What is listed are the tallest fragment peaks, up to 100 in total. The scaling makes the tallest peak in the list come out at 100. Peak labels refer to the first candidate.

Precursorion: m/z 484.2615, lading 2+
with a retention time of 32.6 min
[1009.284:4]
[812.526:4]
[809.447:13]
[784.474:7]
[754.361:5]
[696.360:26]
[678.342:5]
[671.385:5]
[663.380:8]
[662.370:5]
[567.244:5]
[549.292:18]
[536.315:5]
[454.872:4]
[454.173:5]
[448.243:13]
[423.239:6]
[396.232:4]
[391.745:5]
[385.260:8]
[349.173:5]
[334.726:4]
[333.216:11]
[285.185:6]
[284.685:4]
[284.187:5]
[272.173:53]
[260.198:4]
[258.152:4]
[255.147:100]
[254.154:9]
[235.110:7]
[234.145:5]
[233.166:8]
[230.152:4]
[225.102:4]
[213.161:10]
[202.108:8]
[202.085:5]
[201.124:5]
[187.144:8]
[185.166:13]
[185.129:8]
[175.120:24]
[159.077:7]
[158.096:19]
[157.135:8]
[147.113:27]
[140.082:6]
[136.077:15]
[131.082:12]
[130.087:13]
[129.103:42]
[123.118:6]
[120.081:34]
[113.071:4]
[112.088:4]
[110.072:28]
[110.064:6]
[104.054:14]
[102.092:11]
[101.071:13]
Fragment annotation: 147.113 -> y1, 333.216 -> y3, 448.243 -> y4, 549.292 -> y5, 696.360 -> y6, 809.447 -> y7, 159.077 -> b2, 129.103 -> y1-H2O, 130.087 -> y1-NH3, 678.342 -> y6-H2O, 254.154 -> b3-H2O, 131.082 -> a2, 120.081 -> Imm-F
ID: GTLFTN[+0.9840]SVK (confidence 99%)
Molecular formula: C43H70N10O15
Calculated mass: 966.5022 Da
Precursor error: +6.4 ppm
Matched intensity: 31%
Bonds covered: 6 of 8
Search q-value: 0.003
From protein: Mitochondrial carnitine carrier (CRC1, Q12289)

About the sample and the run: The biological source of the sample is Saccharomyces cerevisiae. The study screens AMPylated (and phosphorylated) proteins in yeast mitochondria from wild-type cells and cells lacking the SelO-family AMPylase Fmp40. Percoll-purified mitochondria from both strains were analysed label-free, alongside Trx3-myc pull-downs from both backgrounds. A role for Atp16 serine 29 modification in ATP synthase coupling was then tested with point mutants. Digestion: trypsin. Acquired with HCD fragmentation.